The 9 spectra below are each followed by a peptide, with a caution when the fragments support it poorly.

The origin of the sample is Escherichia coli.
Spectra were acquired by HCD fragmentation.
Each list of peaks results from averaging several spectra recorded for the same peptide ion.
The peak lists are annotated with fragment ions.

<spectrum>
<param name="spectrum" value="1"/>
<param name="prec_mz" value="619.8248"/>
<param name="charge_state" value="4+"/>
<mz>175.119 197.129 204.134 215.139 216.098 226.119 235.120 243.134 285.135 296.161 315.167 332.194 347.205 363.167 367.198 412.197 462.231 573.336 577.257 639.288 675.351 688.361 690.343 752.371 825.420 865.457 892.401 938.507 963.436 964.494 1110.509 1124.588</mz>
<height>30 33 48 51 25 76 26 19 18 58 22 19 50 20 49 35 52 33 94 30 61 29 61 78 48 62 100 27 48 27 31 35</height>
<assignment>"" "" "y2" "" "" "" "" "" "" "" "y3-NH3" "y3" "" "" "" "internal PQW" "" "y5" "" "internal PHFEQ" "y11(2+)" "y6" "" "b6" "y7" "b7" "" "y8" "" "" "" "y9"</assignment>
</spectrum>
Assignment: LPHFEQLVYPQWLHDLQQGK
Estimated probability: 75%
Alternatives: LPHFEQLVYPQWLHN[Deamidated]LQQGK, probability 15%

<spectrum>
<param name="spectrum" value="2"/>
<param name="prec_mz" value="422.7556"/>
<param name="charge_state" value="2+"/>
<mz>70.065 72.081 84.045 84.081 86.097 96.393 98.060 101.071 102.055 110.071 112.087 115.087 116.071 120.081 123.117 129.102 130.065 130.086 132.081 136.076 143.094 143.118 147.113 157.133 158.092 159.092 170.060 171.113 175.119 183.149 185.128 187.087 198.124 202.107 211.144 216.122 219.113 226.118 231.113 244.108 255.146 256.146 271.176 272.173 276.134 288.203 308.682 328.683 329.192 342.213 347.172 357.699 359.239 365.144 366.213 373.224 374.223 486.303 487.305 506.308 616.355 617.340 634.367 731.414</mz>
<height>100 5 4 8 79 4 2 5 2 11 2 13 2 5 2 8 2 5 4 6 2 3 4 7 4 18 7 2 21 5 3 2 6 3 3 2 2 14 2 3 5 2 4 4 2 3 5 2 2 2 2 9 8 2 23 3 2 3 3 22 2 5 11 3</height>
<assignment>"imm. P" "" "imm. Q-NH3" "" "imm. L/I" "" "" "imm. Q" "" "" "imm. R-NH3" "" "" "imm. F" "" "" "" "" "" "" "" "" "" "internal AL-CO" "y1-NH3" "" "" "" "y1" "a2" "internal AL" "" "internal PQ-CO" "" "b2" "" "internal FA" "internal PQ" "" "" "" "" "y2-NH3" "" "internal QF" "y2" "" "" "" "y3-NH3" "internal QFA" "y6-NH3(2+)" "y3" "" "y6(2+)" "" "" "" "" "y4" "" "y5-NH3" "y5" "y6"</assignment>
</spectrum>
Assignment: LPQFALR
Estimated probability: 99%

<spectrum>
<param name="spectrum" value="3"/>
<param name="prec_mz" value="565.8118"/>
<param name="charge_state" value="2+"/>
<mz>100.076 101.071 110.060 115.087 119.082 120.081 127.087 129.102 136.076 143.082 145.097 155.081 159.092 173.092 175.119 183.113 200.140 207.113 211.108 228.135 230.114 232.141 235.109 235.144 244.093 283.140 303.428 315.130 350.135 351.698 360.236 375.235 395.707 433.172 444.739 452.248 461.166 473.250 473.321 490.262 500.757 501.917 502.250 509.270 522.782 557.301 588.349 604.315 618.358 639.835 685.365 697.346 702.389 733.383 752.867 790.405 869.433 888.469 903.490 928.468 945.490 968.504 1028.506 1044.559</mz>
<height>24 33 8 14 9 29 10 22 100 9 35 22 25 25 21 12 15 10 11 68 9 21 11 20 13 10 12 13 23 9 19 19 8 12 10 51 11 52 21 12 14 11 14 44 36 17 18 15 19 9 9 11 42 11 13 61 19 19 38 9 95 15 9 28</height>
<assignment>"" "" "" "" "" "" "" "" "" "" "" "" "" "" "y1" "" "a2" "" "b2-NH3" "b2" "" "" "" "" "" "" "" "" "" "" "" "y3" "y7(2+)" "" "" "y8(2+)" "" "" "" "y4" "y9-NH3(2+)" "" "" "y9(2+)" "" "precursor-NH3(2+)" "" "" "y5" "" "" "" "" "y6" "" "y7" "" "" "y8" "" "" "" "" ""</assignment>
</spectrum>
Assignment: LNLGDKDLSR
Estimated probability: 99%

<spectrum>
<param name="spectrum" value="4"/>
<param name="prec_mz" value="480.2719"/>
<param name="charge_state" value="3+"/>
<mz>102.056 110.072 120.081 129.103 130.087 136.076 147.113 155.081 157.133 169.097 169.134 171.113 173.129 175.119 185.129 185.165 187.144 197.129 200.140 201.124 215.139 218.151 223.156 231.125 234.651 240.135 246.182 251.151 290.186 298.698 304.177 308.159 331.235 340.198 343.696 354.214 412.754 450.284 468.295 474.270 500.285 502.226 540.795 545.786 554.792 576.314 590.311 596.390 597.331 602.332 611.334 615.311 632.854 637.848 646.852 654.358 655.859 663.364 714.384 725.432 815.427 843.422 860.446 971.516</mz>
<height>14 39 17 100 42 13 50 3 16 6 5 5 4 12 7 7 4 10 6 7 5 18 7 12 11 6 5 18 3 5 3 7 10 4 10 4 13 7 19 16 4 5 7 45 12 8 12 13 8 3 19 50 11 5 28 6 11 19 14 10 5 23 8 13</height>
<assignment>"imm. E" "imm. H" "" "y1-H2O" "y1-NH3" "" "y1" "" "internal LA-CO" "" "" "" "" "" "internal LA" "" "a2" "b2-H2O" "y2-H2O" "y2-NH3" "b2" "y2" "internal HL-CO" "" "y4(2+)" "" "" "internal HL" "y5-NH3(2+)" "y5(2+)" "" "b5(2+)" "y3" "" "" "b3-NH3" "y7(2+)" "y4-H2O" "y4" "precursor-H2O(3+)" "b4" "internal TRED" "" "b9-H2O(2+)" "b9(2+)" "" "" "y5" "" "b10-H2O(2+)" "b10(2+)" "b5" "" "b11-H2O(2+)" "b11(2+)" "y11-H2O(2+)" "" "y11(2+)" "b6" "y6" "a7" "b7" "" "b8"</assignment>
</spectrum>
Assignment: LTREDVEKHLAK
Estimated probability: 99%

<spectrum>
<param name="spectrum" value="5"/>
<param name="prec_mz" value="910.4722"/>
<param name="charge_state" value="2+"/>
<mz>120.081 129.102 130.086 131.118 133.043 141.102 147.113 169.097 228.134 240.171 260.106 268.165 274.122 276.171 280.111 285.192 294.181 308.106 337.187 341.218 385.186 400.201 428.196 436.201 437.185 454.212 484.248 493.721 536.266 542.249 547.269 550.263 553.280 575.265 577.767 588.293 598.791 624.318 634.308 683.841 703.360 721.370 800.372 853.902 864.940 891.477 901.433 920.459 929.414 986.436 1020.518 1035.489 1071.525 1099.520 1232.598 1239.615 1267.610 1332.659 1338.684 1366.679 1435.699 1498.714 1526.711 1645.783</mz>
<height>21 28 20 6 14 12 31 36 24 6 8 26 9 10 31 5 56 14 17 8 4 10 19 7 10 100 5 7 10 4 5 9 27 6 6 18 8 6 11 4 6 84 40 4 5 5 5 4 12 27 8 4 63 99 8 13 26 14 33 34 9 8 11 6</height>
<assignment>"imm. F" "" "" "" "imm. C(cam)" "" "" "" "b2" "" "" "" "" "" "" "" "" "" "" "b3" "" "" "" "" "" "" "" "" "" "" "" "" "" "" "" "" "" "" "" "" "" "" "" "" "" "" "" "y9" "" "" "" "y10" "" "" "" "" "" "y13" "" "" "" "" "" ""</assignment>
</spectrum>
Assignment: LNIFPSIDTGVC[Carbamidomethyl]AASVR
Estimated probability: 90%

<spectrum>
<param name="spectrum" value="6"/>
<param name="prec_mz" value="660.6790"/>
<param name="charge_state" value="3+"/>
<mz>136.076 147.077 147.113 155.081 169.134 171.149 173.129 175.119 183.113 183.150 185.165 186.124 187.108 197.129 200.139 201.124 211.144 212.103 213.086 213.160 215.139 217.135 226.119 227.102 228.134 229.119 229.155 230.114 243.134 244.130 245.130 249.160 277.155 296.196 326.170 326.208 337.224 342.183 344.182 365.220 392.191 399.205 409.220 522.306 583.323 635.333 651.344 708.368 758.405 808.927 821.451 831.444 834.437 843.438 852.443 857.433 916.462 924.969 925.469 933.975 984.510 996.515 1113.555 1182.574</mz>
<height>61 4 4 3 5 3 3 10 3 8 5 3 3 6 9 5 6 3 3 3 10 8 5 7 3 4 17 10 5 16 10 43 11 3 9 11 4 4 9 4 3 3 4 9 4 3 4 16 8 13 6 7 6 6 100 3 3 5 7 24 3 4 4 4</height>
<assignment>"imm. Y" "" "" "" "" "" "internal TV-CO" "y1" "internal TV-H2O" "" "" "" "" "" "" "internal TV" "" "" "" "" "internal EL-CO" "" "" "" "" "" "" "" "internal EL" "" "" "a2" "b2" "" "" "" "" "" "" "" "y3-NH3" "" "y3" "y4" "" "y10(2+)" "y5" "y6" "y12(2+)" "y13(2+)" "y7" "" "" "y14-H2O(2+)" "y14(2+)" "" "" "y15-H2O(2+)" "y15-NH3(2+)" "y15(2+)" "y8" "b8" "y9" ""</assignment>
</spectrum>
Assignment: LYSTVFREYLGELFSR
Estimated probability: 99%

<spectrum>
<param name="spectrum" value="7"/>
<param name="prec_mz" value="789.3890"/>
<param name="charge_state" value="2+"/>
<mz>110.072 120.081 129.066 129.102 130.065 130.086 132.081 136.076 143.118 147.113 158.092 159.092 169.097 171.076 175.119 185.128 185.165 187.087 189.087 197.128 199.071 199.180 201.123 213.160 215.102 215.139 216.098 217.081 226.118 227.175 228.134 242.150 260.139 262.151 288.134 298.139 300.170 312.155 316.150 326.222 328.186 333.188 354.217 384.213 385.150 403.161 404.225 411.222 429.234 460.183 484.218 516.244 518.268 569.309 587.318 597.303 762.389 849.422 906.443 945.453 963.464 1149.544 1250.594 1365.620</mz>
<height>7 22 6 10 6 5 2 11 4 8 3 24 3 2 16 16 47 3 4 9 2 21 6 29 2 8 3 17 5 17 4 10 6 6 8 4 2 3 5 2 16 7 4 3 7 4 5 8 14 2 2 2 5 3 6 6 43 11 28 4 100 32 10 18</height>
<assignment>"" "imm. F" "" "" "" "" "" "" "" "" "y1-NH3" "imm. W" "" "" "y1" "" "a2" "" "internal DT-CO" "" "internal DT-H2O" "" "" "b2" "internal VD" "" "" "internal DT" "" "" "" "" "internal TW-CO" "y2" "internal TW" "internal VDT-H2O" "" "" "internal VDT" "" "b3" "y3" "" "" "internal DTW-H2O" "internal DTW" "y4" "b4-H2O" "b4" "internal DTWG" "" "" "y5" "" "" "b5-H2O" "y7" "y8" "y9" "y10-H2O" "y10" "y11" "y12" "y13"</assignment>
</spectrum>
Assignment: LVDTWGGSPFNAASR
Estimated probability: 99%

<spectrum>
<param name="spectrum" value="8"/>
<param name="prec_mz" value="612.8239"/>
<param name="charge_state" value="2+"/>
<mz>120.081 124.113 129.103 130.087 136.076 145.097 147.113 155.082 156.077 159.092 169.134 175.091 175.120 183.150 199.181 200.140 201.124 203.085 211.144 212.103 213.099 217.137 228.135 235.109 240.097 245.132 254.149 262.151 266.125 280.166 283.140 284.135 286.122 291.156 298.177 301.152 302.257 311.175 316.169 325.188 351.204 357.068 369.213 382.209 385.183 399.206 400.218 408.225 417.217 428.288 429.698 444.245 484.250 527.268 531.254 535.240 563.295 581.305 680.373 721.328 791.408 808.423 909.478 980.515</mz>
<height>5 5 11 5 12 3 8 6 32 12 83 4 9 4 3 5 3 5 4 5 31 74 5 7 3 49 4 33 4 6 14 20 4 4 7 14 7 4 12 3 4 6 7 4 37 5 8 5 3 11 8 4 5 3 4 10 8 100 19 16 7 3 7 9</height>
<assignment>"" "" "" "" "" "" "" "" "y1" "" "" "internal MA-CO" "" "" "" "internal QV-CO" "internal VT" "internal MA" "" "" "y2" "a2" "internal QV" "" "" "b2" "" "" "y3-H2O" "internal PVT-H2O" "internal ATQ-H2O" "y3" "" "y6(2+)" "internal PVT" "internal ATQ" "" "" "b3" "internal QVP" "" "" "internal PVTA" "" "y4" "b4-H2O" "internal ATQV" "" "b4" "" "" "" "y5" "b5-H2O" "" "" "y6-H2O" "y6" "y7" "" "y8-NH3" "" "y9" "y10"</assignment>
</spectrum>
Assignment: LMATQVPVTAGH
Estimated probability: 99%

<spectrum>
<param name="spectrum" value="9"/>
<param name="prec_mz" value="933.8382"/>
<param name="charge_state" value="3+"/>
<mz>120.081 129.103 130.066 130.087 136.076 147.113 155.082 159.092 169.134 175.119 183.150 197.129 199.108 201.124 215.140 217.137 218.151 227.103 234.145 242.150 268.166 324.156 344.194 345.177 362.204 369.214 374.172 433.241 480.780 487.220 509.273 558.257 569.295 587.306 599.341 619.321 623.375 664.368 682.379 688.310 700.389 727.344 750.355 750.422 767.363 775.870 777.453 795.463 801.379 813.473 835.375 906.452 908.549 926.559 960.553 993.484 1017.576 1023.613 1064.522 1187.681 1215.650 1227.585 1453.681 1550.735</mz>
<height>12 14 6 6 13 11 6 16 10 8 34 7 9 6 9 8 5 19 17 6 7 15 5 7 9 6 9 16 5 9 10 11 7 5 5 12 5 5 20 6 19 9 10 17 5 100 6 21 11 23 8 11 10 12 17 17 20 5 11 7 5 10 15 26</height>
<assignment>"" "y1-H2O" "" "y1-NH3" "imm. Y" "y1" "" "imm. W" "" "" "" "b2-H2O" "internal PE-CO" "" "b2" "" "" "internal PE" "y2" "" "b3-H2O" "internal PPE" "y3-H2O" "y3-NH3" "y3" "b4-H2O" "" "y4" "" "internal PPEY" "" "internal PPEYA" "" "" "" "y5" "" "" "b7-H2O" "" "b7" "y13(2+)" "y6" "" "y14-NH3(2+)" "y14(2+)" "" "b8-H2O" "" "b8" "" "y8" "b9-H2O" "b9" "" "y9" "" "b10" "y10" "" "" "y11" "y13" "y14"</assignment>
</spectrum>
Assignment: LTATLEALIPLLPPEYASGVMWAQSK
Estimated probability: 99%